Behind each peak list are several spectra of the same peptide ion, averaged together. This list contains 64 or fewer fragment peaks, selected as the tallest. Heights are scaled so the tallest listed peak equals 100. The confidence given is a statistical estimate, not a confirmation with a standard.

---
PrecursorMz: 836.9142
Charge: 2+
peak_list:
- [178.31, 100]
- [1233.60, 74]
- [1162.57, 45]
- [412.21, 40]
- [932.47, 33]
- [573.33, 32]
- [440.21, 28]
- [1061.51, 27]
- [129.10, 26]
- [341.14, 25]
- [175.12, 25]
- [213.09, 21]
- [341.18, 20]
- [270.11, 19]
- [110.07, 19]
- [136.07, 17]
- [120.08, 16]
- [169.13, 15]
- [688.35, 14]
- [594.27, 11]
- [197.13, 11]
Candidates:
1) APDGVATEMLDEGLVR: very strong, 99%
Calculated mass: 1671.8138 Da | Protein match: Exoribonuclease 2 (rnb, P30850) | Protein positions: 174-189
Annotation: 175.12 [y1]; 213.09 [int. PD]; 270.11 [int. PDG]; 341.14 [b4]; 412.21 [a5]; 440.21 [b5]; 573.33 [y5]; 594.27 [b7-H2O]; 688.35 [y6]; 932.47 [y8]; 1061.51 [y9]; 1162.57 [y10]; 1233.60 [y11]

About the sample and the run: The biological source of the sample is Escherichia coli. Peptide fragmentation: HCD.